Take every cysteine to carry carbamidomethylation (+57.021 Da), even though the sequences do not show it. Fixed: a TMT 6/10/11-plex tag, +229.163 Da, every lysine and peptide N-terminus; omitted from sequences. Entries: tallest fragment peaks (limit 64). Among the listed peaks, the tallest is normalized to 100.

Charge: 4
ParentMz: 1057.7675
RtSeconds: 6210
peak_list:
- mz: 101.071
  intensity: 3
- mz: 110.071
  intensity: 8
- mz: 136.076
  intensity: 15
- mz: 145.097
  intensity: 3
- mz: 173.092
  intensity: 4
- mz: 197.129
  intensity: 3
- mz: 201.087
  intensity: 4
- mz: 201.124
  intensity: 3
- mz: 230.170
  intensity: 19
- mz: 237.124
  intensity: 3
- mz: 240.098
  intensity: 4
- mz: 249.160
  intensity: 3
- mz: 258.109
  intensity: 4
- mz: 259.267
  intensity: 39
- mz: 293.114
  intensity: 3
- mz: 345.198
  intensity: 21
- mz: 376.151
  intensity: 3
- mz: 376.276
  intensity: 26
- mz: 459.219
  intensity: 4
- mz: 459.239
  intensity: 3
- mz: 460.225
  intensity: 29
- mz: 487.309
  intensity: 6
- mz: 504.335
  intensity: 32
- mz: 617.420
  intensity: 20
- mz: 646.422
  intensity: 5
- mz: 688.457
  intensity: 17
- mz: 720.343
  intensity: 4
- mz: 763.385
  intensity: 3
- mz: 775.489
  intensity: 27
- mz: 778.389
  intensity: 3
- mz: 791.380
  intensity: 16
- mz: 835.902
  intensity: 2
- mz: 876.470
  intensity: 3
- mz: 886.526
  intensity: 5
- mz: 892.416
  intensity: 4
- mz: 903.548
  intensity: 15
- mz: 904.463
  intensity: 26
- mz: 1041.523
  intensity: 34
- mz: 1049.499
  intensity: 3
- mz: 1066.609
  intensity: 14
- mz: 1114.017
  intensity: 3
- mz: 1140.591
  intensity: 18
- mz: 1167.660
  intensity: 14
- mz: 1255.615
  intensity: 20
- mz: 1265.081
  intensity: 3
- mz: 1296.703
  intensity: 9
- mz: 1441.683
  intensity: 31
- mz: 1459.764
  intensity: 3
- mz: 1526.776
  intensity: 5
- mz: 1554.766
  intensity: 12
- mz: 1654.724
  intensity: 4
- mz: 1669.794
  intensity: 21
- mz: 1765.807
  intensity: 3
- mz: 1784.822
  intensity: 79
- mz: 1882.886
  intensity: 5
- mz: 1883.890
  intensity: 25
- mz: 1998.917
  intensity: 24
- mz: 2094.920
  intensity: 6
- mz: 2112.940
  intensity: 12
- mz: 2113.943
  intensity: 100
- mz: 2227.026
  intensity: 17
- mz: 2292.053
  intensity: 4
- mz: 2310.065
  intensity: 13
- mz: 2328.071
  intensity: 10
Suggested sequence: N(deam)DPYALHVN(deam)GEIDDVDDITAEQLYETYQSAIQK [confident, 99%]
Modifications: deamidation on N1 and deamidation on N9
Molecular formula: C180[13C]8H285N41[15N]2O67
Calculated monoisotopic mass: 4227.0425 Da
Cleavages seen: 27 of 32
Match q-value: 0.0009
Protein match: Probable inactive metalloprotease YmfF (ymfF, O31764)
Residues: 168-200
Residues the ladder does not order: P3-Y4, G10-E11, A20-L23
Peak annotations: Imm-Q at 101.071; Imm-H at 110.071; Imm-Y at 136.076; TA-CO internal at 145.097; TA internal at 173.092; AE internal at 201.087; intact tag at 230.170; EQ-H2O internal at 240.098; EQ internal at 258.109; YE internal at 293.114; b_1 at 345.198; DPY internal at 376.151; y_1 at 376.276; b_2 at 460.225; y_2-NH3 at 487.309; y_2 at 504.335; y_3 at 617.420; y_4 at 688.457; b_4 at 720.343; a_5 at 763.385; y_5 at 775.489; b_5 at 791.380; a_6 at 876.470; y_6-NH3 at 886.526; y_6 at 903.548; b_6 at 904.463; b_7 at 1041.523; y_7 at 1066.609; b_18^2 at 1114.017; b_8 at 1140.591; y_8 at 1167.660; b_9 at 1255.615; y_9 at 1296.703; b_11 at 1441.683; y_10 at 1459.764; a_12 at 1526.776; b_12 at 1554.766; b_13 at 1669.794; b_14 at 1784.822; b_15 at 1883.890; b_16 at 1998.917; b_17 at 2113.943; b_18 at 2227.026; b_19-H2O at 2310.065; b_19 at 2328.071

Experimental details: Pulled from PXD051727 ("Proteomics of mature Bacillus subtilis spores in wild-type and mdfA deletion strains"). Sample organism: Bacillus subtilis PY79. Recorded for this sample: strain: PY79; material: mature spores; extract: high pH reversed-phase peptide fraction; fraction: 2. The proteins underwent trypsin digestion. Data acquired on Orbitrap Fusion.